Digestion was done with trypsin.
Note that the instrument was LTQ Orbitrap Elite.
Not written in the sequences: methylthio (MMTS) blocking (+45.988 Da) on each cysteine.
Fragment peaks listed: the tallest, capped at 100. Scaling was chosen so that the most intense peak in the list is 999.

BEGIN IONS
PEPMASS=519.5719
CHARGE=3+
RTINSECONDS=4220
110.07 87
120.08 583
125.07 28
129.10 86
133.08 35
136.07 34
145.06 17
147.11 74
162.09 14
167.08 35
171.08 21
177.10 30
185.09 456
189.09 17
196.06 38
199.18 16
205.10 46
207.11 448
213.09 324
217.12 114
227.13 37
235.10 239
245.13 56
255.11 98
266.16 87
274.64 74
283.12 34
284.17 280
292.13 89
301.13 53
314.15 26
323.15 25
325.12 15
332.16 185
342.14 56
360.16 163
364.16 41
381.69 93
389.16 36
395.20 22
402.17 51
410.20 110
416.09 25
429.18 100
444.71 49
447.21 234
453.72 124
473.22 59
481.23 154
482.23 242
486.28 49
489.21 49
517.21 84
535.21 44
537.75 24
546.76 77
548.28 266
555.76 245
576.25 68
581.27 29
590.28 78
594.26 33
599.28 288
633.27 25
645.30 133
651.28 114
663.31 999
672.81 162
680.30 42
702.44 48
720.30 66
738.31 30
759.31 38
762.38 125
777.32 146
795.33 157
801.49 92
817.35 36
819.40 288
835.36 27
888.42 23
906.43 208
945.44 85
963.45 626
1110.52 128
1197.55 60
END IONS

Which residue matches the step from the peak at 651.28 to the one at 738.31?
Measured gap 87.03 versus residue mass 87.03: a match to serine (S).

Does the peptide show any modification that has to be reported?
Modifications to report: none.

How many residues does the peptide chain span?
Its length is 14 residues.

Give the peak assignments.
y1 147.11
y2 284.17
y4 548.28
y4^2+ 274.64
y5 663.31
y5^2+ 332.16
y6 762.38
y6^2+ 381.69
y7 819.40
y7^2+ 410.20
y8 906.43
y8^2+ 453.72
y9 963.45
y9^2+ 482.23
y10 1110.52
y10^2+ 555.76
y11 1197.55
y11^2+ 599.28
y12^2+ 672.81
y13^3+ 481.23
b2 213.09
b3 360.16
b5 594.26
b6 651.28
b7 738.31
b8 795.33
y1-H2O 129.10
y2-H2O 266.16
y5-H2O 645.30
y5-H2O^2+ 323.15
y8-H2O 888.42
y8-H2O^2+ 444.71
y9-H2O 945.44
y9-H2O^2+ 473.22
y10-H2O^2+ 546.76
y11-H2O^2+ 590.28
b3-H2O 342.14
b4-H2O 429.18
b5-H2O 576.25
b6-H2O 633.27
b7-H2O 720.30
b8-H2O 777.32
a2 185.09
GS internal 145.06
FG-CO internal 177.10
FG internal 205.10
PF internal 245.13
SFG internal 292.13
YH internal 301.13
TYH internal 402.17
DTYH internal 517.21
immonium H 110.07
immonium F 120.08

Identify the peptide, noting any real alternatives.
DPFSFGSGVDTYHK (almost certain)